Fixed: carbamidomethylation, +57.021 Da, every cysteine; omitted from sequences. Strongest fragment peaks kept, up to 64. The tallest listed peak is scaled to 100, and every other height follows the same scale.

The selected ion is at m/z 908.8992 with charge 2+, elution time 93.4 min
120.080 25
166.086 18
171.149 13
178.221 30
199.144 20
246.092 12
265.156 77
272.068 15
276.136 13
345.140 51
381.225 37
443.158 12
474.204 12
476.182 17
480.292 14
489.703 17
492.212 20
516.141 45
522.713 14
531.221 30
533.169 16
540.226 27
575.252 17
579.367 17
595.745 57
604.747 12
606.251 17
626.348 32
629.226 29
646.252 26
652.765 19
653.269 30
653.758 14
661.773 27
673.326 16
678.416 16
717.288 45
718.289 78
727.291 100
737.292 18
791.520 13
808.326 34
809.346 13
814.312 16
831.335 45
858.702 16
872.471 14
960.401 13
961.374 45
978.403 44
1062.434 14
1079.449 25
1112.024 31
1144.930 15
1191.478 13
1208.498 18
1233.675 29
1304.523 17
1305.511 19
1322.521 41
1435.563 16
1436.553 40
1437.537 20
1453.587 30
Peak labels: 120.08 (imm(F)), 166.09 (y1), 171.15 (int. VV-CO), 199.14 (int. VV), 246.09 (int. NM), 265.16 (y2), 272.07 (b2-NH3), 345.14 (int. TEN), 474.20 (int. ENMV), 476.18 (int. TENM), 492.21 (int. NFTE), 516.14 (b4-NH3), 533.17 (b4), 629.23 (b5-NH3), 646.25 (b5), 717.29 (b6), 814.31 (b7-NH3), 831.34 (b7), 960.40 (b8-H2O), 961.37 (b8-NH3), 978.40 (b8), 1062.43 (b9-NH3), 1079.45 (b9), 1191.48 (b10-NH3), 1208.50 (b10), 1304.52 (b11-H2O), 1305.51 (b11-NH3), 1322.52 (b11), 1435.56 (b12-H2O), 1436.55 (b12-NH3), 1453.59 (b12)
Call: QCEDLANFTENMVVF
Probability correct: 0.99
Alternatives: none found
Error: +1.7 ppm
Share of listed intensity explained: 50%
Protein's organism: Bos taurus
Termini: one end was not made by the enzyme
Residues whose order the peaks leave open: Q1-D4

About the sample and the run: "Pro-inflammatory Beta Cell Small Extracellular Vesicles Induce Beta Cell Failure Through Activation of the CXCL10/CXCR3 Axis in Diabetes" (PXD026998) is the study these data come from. The sample derives from Mus musculus. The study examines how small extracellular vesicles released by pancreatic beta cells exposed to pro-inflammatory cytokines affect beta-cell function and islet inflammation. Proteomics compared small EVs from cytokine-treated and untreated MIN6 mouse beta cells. Experimental condition: strain: MIN6; material: small extracellular vesicles from beta cells; treatment: pro-inflammatory cytokines. Digested with trypsin. The instrument was Orbitrap Fusion Lumos, and the fragmentation method was HCD.